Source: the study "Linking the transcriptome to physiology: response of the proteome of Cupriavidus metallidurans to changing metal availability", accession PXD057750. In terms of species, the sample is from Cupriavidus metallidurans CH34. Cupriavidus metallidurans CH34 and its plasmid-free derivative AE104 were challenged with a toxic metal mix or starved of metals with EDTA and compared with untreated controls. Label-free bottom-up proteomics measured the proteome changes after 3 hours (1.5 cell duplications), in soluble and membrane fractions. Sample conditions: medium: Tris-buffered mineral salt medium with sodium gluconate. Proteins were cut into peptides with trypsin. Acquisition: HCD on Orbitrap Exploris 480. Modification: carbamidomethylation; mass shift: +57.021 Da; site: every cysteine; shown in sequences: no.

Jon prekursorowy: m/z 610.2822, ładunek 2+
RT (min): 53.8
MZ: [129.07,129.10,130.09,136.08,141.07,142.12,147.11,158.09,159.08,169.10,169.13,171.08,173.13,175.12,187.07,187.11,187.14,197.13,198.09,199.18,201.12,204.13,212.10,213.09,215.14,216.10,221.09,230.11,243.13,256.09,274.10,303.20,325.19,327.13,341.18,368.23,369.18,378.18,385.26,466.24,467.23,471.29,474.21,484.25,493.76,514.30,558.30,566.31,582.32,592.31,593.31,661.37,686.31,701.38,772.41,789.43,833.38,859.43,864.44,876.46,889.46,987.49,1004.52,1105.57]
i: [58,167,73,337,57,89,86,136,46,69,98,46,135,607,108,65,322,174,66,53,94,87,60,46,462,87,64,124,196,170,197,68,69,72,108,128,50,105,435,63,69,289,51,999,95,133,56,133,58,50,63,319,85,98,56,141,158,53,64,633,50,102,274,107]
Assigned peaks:
m/z 158.09: y1-NH3
m/z 159.08: a2
m/z 175.12: y1
m/z 187.07: b2
m/z 256.09: b3-H2O
m/z 274.10: b3
m/z 369.18: b4-H2O
m/z 466.24: y4-H2O
m/z 467.23: y4-NH3
m/z 484.25: y4
m/z 686.31: y6
Proposed peptide: ADSLFSDPPDR, 99%
Precursor mass error: -1.5 ppm
Intensity explained: 26%
Protein match: Replication-associated recombination protein A (ycaJ, Q1LQJ6)
Precursor neutral mass: 1218.550 Da
Probably co-isolated: LTQSQFEPIR, charge 2, m/z 609.83; its peaks: b2 215.14, y3 385.26, y4 514.30, y5 661.37, y6 789.43, y7 876.46, y8 1004.52, y9 1105.57